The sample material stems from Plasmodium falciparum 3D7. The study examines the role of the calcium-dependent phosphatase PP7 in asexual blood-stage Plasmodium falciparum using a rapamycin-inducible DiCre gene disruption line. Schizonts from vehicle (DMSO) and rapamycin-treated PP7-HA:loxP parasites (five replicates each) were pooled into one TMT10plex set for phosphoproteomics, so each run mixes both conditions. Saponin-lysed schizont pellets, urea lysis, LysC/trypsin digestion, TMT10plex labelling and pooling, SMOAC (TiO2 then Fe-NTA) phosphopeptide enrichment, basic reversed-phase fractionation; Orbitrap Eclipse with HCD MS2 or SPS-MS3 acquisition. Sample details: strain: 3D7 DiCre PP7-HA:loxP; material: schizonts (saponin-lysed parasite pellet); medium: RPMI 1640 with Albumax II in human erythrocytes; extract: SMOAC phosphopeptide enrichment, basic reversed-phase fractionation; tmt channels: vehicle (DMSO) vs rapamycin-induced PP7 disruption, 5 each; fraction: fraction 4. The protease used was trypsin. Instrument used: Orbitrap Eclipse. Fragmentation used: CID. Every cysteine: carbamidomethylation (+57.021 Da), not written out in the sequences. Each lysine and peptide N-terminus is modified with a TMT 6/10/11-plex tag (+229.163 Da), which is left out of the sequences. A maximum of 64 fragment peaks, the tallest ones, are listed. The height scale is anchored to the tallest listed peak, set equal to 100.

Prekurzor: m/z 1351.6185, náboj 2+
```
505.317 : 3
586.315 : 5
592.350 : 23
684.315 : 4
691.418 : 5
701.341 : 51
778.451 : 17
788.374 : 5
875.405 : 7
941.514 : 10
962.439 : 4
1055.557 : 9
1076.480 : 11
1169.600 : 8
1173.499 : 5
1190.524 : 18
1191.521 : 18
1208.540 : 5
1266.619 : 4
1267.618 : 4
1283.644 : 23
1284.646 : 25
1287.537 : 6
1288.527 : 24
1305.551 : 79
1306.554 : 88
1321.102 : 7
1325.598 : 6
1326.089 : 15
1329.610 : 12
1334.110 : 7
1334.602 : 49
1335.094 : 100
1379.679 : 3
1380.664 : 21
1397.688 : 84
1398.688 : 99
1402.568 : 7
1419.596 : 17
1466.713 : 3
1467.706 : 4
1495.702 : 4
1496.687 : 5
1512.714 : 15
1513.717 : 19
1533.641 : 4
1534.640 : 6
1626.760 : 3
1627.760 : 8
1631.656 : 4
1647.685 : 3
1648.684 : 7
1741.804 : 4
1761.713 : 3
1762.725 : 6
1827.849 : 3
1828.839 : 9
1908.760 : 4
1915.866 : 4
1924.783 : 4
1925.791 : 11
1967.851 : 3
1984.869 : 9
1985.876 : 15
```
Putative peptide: QNNDSSSNNN[Deamidated]NNNNYSVSEK
P(correct): 99%
Chemical formula: C101[13C]8H170N32[15N]2O46 | Monoisotopic mass: 2701.2218 Da | Bonds covered: 16 of 19 | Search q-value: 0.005 | From protein: RNA helicase (PF3D7_1459000, Q8IKP1) | Precursor neutral mass: 2701.222 Da
Labelled peaks:
```
505.317 : 3 y2
586.315 : 5 b3
592.350 : 23 y3
684.315 : 4 b4-NH3
691.418 : 5 y4
701.341 : 51 b4
778.451 : 17 y5
788.374 : 5 b5
875.405 : 7 b6
941.514 : 10 y6
962.439 : 4 b7
1055.557 : 9 y7
1076.480 : 11 b8
1169.600 : 8 y8
1173.499 : 5 b9-NH3
1190.524 : 18 b9
1191.521 : 18 b9 isotope
1208.540 : 5 unknown
1266.619 : 4 y9-NH3
1267.618 : 4 y9-NH3 isotope
1283.644 : 23 y9
1284.646 : 25 y9 isotope
1287.537 : 6 b10-H2O
1288.527 : 24 b10-NH3
1305.551 : 79 b10
1306.554 : 88 b10 isotope
1321.102 : 7 unknown
1325.598 : 6 unknown
1326.089 : 15 unknown
1329.610 : 12 unknown
1334.110 : 7 unknown
1334.602 : 49 unknown
1335.094 : 100 unknown
1379.679 : 3 y10-H2O
1380.664 : 21 y10-NH3
1397.688 : 84 y10
1398.688 : 99 y10 isotope
1402.568 : 7 b11-NH3
1419.596 : 17 b11
1466.713 : 3 unknown
1467.706 : 4 unknown
1495.702 : 4 unknown
1496.687 : 5 unknown
1512.714 : 15 y11
1513.717 : 19 y11 isotope
1533.641 : 4 b12
1534.640 : 6 b12 isotope
1626.760 : 3 y12
1627.760 : 8 unknown
1631.656 : 4 unknown
1647.685 : 3 b13
1648.684 : 7 unknown
1741.804 : 4 unknown
1761.713 : 3 b14
1762.725 : 6 b14 isotope
1827.849 : 3 unknown
1828.839 : 9 unknown
1908.760 : 4 unknown
1915.866 : 4 unknown
1924.783 : 4 b15
1925.791 : 11 unknown
1967.851 : 3 unknown
1984.869 : 9 y16-NH3
1985.876 : 15 y16-NH3 isotope
```